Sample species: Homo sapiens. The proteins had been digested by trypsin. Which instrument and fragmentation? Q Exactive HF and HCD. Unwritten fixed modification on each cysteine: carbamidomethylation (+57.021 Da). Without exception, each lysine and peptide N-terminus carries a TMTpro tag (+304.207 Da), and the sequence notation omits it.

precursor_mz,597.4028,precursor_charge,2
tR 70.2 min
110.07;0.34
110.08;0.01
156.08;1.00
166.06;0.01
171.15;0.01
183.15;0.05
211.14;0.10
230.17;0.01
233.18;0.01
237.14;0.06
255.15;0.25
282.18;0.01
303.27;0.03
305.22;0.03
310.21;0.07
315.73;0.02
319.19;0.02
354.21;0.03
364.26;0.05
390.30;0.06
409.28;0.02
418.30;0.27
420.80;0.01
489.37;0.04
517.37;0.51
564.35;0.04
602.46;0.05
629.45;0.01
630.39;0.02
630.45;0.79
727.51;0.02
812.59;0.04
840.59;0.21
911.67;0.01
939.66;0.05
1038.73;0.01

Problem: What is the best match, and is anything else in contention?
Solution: LVIPLVVH, confident

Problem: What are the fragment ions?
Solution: 156.08: y1, 630.45: b3, 517.37: b2, 110.07: imm. H, 418.30: b1, 255.15: y2, 840.59: b5, 211.14: int. IP, 310.21: int. VIP, 390.30: a1, 237.14: y2-H2O, 939.66: b6, 183.15: int. IP-CO, 602.46: a3, 812.59: a5, 564.35: y5, 489.37: a2, 305.22: cleaved tag, 354.21: y3, 727.51: b4, 409.28: int. PLVV, 1038.73: b7, 911.67: a6

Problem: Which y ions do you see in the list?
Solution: y1, y2, y3 and y5.

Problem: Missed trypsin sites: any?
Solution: The peptide contains none.